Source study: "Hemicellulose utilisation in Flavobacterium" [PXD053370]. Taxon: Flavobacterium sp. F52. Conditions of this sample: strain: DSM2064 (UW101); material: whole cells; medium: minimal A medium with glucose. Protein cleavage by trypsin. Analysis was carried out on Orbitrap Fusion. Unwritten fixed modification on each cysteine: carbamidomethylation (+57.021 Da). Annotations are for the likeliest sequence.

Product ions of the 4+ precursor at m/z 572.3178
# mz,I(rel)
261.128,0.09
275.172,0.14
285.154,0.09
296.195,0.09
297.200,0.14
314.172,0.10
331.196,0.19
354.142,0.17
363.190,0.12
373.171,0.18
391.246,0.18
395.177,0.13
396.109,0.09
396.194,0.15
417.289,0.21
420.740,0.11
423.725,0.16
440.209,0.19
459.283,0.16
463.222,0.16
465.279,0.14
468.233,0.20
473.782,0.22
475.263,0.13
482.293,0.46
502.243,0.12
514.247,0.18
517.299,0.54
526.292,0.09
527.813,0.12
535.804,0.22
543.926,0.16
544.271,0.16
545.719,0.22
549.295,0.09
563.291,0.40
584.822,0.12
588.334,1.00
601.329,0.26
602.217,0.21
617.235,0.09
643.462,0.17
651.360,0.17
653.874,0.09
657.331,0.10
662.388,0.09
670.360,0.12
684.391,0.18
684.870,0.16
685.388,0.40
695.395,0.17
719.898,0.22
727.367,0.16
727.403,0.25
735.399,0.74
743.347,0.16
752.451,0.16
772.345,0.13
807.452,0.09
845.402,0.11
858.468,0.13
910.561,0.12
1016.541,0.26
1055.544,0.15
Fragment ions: 275.172 y2 +QK, 517.299 y4 +IE, 588.334 y5 +A, 735.399 y6 +F, 482.293 b5, 719.898 b14 2+, 1016.541 y9-H2O, 601.329 y11-NH3 2+, 296.195 b3-H2O, 807.452 b8-H2O, 526.292 b10-NH3 2+, 314.172 internal AIE, 373.171 internal EKD
Match: ISLPALTEKDIADAIFAIEQK
Certainty: 90%
Mods: none | Elemental formula: C104H172N24O33 | Monoisotopic mass: 2285.2519 Da | Residues the ladder does not order: I1-A5, L6-A14, I18-E19, Q20-K21